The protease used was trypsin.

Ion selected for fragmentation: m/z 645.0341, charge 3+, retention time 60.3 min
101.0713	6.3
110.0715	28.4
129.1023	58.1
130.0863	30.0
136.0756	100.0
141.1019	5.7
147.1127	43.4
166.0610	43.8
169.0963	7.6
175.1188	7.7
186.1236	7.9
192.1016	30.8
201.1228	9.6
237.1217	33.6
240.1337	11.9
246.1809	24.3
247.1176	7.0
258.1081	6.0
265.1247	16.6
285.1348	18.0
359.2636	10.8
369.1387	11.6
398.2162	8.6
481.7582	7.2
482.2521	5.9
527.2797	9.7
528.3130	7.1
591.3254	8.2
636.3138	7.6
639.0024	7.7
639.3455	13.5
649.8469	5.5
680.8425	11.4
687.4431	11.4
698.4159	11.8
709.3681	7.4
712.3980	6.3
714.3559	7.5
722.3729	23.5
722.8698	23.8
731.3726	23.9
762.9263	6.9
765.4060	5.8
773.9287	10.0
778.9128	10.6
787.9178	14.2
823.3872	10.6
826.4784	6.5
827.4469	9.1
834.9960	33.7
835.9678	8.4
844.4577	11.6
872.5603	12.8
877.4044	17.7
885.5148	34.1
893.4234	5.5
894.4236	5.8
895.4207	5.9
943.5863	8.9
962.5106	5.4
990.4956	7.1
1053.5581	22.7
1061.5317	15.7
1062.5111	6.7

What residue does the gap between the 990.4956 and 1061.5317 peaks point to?
The gap amounts to 71.0361; the matching residue is alanine (A) at residue mass 71.0371.

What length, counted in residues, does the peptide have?
17 residues long.

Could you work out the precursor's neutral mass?
The expression (m/z − 1.00728) × 3 evaluates to 1932.080 Da.

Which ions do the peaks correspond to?
y1 147.1127, y2 246.1809, y3 359.2636, y6 687.4431, y7 872.5603, y8 943.5863, y15^2 834.9960, y16^2 885.5148, b8 877.4044, b9 990.4956, b10 1061.5317, b12^2 680.8425, b13^2 731.3726, b14^2 787.9178, b15^2 844.4577, y1-H2O 129.1023, y1-NH3 130.0863, y15-NH3^2 826.4784, b13-H2O^2 722.3729, b13-NH3^2 722.8698, b14-H2O^2 778.9128, a2 237.1217, prec-NH3^3 639.3455, Y immonium 136.0756

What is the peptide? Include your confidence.
YTGTRPSNLAK[+57.0215]NTILVK
Estimated probability: 90%

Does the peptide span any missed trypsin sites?
None present.

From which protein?
UDP-glucuronosyltransferase 1A7 (Ugt1a7, Q6ZQM8), residues 335 to 351; number of other genes with the same peptide: 10.

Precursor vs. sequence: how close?
The deviation from the calculated m/z of 645.0337 is +0.6 ppm.

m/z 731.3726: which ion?
At m/z 731.3726 the ion is b13^2, which denotes the first 13 residues (YTGTRPSNLAKNT), charge 2+.